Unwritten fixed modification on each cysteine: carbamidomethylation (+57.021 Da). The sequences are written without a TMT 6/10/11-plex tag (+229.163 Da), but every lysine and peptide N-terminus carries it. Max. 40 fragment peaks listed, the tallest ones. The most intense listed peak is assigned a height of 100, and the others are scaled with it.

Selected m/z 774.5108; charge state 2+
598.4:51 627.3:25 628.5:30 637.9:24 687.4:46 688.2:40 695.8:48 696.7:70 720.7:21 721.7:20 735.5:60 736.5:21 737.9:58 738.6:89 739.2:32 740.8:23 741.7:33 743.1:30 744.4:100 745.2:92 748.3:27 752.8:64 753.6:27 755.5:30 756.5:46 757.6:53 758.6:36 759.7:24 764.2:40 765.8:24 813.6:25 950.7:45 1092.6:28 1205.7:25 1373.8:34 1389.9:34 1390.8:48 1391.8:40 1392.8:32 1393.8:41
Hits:
#1 LLKHPNIVR | confident
Modifications: only the fixed ones
Monoisotopic mass: 1547.0077 Da
Error: -0.4 ppm
Share of listed intensity explained: 21%
Backbone bonds with an ion: 6 of 8
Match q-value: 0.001
Residues the ladder does not order: P5-I7
Peak labels: [(598.4, "y5"), (637.9, "b7^2"), (735.5, "y6"), (736.5, "y6+i"), (765.8, "precursor-H2O^2"), (813.6, "b3"), (950.7, "b4"), (1092.6, "y7"), (1205.7, "y8"), (1373.8, "b8")]

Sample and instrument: Sample: Mus musculus. Digested with trypsin. Tandem mass spectra were obtained by CID. The fragment scans are low resolution (about ±0.5 m/z).